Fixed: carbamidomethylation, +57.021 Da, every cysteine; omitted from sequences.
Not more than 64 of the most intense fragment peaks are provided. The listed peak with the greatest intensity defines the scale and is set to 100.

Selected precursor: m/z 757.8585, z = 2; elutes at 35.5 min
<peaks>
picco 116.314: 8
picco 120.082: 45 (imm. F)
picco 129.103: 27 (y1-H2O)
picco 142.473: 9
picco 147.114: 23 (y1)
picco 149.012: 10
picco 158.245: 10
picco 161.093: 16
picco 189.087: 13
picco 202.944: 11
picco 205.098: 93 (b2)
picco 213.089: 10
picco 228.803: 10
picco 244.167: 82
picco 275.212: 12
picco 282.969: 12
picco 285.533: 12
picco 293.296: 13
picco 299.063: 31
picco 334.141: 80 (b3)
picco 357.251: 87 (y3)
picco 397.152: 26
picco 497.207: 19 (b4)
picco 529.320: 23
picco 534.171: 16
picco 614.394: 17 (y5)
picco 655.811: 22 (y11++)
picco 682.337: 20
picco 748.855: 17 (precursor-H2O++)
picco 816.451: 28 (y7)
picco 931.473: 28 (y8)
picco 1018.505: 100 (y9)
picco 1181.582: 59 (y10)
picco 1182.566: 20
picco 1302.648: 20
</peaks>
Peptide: FGEYSDSDEKPLK
Estimated probability: 0.99
Mods: none; Share of listed intensity explained: 63%; Protein match: Neural cell adhesion molecule L1-like protein (CHL1, O00533); Residues: 1133-1145; Species: Homo sapiens; Neutral mass: 1513.702 Da

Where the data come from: The specimen is from Homo sapiens. The peptide ions were fragmented by HCD.